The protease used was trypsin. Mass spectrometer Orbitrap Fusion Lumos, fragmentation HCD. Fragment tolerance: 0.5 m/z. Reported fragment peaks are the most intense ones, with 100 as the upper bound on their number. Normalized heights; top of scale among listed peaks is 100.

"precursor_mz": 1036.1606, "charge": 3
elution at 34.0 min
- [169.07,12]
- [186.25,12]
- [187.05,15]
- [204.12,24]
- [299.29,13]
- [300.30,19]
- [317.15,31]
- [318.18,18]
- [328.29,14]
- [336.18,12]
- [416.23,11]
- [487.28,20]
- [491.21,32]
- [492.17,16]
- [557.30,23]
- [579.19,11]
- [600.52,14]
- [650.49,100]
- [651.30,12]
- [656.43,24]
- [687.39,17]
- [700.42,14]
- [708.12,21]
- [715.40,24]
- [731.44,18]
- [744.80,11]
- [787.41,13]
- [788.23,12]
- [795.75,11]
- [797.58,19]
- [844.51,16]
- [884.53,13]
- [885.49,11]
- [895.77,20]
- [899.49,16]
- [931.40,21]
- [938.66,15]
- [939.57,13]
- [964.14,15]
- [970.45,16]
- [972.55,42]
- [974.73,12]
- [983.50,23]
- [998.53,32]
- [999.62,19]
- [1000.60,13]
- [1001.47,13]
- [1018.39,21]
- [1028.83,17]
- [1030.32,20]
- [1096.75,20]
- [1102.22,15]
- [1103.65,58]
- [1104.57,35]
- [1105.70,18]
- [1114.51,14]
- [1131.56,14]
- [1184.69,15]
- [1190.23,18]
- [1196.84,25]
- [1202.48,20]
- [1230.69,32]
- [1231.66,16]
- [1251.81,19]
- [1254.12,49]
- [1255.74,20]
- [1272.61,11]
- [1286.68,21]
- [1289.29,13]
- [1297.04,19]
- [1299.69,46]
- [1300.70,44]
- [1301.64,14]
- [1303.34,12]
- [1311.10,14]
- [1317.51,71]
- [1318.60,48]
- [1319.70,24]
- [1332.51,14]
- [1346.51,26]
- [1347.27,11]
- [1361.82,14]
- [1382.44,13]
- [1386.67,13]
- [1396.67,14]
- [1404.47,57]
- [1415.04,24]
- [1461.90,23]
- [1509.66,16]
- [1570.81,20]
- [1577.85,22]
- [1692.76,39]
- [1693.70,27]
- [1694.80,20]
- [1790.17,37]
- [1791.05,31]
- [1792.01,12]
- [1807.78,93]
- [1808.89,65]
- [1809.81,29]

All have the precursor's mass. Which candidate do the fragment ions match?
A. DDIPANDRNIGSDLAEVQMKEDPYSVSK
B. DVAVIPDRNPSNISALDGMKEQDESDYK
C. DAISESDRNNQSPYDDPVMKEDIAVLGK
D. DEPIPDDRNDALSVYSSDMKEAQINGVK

C

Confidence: 99%
Fragment annotation: 650.49 y12^2; 1807.78 b16; 1317.51 b12; 1808.89 b16 13C; 1103.65 y10; 1404.47 y25^2; 1254.12 b22^2; 1318.60 b12 13C; 1299.69 y12; 1300.70 y12 13C; 972.55 y9; 1692.76 y15 or b15; 1790.17 y16; 1104.57 y10 13C; 1230.69 b11; 1791.05 y16 13C; 317.15 y3; 1346.51 b24^2; 1196.84 b21^2; 204.12 y2; 715.40 y7; 1577.85 b14; 708.12 y13^2 or b13^2; 487.28 y5; 1030.32 parent-18^3; 1202.48 y11 or a11; 970.45 b9-18; 844.51 y8; 1231.66 b11 13C; 187.05 b2; 1184.69 y11-18; 600.52 y6; 1396.67 b13-18 or y13-18; 299.29 y3-18; 1386.67 b25-18^2 or a13; 169.07 b2-18; 416.23 y4